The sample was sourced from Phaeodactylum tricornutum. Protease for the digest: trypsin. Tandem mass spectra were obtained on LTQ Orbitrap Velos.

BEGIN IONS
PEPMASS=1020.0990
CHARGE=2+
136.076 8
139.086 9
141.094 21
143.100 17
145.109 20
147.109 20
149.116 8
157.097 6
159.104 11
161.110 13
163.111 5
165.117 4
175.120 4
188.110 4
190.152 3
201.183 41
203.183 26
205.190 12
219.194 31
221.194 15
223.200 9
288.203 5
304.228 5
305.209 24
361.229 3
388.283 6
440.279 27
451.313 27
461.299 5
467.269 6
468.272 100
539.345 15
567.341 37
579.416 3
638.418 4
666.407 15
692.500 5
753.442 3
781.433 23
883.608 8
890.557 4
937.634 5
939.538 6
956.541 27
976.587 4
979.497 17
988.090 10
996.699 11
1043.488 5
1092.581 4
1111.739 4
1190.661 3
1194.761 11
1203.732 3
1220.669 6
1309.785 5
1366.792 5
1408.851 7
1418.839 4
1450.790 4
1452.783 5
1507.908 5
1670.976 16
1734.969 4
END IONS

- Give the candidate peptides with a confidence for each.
  [iTRAQ8plex]-YVVDM[Oxidation]DLK[iTRAQ8plex]K[iTRAQ8plex]
Certainty: confident, 99%

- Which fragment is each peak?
  b1 468.272 | b2 567.341 | y1 451.313 | a1 440.279 | cleaved tag 305.209 | b4 781.433 | b6-CH4SO 979.497 | b3 666.407 | a2 539.345 | y3 996.699 | y5-CH4SO 1194.761 | precursor-CH4SO²⁺ 988.090 | y2 883.608 | Y immonium 136.076 | y7-CH4SO 1408.851 | y8-CH4SO 1507.908 | y6-CH4SO 1309.785 | b6 1043.488 | b7-CH4SO 1092.581 | a3 638.418 | y4 1111.739 | a4 753.442